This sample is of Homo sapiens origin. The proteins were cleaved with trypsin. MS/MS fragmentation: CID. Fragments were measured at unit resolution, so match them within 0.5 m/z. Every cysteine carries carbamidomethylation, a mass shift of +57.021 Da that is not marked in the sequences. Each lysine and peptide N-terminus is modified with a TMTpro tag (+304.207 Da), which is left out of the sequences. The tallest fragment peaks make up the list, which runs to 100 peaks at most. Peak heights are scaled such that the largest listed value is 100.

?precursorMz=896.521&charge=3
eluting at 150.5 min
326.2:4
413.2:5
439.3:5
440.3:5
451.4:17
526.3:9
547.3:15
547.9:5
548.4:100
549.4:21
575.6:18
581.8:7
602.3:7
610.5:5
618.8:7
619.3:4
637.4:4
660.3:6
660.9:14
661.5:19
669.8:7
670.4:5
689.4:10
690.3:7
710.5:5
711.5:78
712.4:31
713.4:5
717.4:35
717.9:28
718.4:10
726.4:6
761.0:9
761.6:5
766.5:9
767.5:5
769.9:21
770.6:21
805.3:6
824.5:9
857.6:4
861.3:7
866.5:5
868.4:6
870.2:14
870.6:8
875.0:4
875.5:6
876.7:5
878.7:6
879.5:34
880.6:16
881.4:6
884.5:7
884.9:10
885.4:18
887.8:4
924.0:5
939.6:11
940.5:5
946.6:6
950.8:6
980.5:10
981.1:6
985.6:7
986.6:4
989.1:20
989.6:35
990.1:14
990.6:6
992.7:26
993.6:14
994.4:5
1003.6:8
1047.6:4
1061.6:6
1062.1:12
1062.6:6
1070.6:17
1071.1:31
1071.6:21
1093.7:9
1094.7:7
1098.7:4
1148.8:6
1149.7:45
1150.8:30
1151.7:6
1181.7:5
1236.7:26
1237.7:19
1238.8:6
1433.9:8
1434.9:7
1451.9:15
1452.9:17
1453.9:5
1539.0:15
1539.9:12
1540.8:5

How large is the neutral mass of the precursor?
The m/z less the proton mass (1.00728), all multiplied by 3, is 2686.541 Da.

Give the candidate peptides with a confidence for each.
FQSVIITSGTLSPLDIYPK (very strong)

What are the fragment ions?
451.4 [y1]; 547.3 [b7^2]; 548.4 [y2]; 549.4 [y2+i]; 575.6 [y7^2]; 660.9 [b10-H2O^2]; 711.5 [y3]; 712.4 [y3+i]; 761.0 [b12-H2O^2]; 766.5 [b4]; 767.5 [b4+i]; 769.9 [b12^2]; 824.5 [y4]; 875.0 [b14^2]; 879.5 [b5]; 880.6 [b5+i]; 939.6 [y5]; 940.5 [y5+i]; 989.1 [b16^2]; 992.7 [b6]; 993.6 [b6+i]; 1061.6 [b17-H2O^2]; 1071.1 [b17^2]; 1093.7 [b7]; 1094.7 [b7+i]; 1149.7 [y7]; 1150.8 [y7+i]; 1236.7 [y8]; 1451.9 [b11]; 1539.0 [b12]; 1539.9 [b12+i]

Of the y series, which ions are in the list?
y1, y2, y3, y4, y5, y7 and y8.